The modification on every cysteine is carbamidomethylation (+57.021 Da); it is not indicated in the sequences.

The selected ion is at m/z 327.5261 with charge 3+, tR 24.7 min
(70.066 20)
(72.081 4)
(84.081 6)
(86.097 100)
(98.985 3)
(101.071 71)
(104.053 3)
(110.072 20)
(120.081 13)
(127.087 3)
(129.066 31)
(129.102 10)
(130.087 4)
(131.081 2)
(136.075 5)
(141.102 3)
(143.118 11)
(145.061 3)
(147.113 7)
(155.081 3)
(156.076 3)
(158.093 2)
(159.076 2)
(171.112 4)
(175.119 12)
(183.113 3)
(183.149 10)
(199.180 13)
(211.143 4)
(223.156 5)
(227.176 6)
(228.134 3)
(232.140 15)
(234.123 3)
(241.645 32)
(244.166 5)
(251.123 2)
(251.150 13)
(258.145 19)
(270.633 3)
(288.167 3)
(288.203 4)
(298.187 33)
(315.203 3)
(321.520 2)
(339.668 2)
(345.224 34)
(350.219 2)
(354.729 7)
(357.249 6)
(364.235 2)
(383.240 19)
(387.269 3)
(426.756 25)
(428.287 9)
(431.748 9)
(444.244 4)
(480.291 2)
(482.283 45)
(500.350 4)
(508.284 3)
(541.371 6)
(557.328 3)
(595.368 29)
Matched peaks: {"imm L/I": 86.10, "a(2)": 101.07, "imm H": 110.07, "b(2)": 129.07, "int AS-CO": 131.08, "int GI-CO": 143.12, "int SG": 145.06, "y(1)-NH3": 158.09, "int AS": 159.08, "int GI": 171.11, "y(1)": 175.12, "int IL-CO": 199.18, "int LH-CO": 223.16, "int IL": 227.18, "y(2)": 232.14, "y(4)^2+": 241.65, "int LH": 251.15, "int SGI": 258.15, "y(5)^2+": 298.19, "p-H2O^3+": 321.52, "y(3)": 345.22, "y(6)^2+": 354.73, "int ILH": 364.24, "y(7)^2+": 383.24, "y(8)^2+": 426.76, "y(4)": 482.28, "y(5)": 595.37}
Top candidate: GASGILHLGR (confident)
PTMs: none; Elemental formula: C42H73N15O12; Precursor mass error: +0.2 ppm; Matched intensity: 75%; Bonds covered: 8 of 9; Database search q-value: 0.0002; Protein: EF-hand domain-containing protein (PSYICH_LOCUS6850, A0A9P0CST4)

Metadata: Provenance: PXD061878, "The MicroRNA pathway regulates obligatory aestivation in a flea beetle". The sample was sourced from Psylliodes chrysocephalus. Conditions of this sample: material: whole body, adult females (pool of 4). Peptides were generated by digestion with trypsin. Fragment spectra were generated by HCD and measured on Q Exactive.